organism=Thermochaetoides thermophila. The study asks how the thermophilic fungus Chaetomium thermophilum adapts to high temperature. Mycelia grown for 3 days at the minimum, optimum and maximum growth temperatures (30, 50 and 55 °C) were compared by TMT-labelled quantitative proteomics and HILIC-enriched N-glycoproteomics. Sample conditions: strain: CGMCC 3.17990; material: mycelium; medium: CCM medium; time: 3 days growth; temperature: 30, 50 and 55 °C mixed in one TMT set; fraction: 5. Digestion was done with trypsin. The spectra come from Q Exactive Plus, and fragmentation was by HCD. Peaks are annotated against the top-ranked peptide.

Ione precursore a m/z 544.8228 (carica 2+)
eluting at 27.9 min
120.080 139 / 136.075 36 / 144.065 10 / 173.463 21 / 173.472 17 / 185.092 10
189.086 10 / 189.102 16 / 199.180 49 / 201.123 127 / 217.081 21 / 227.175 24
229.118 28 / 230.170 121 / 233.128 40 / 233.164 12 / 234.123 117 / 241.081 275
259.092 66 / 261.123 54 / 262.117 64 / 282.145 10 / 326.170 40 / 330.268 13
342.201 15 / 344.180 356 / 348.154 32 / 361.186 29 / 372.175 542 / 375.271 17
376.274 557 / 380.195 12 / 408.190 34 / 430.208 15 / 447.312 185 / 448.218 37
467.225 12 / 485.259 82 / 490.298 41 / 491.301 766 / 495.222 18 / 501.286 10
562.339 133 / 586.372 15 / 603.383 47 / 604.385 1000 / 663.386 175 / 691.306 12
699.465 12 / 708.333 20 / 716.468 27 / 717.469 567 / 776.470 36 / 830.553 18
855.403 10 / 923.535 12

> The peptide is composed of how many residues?
7 amino acid residues.

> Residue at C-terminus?
Lysine, K.

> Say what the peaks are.
376.274	y1 +K[TMT6plex]
491.301	y2 +D
604.385	y3 +I
717.469	y4 +L
830.553	y5 +I
144.065	b1 +[Acetyl]-T
259.092	b2 +D
372.175	b3 +I
485.259	b4 +L
586.372	y3-H2O
699.465	y4-H2O
241.081	b2-H2O
344.180	a3
199.180	IL-CO internal
201.123	DI-CO internal
227.175	IL internal
229.118	DI internal
342.201	DIL internal
230.170	whole tag

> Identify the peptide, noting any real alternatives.
1. [Acetyl]-TDILIDK[TMT6plex] 0.99

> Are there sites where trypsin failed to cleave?
No.

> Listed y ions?
y1, y2, y3, y4 and y5.

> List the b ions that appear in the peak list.
b1, b2, b3 and b4.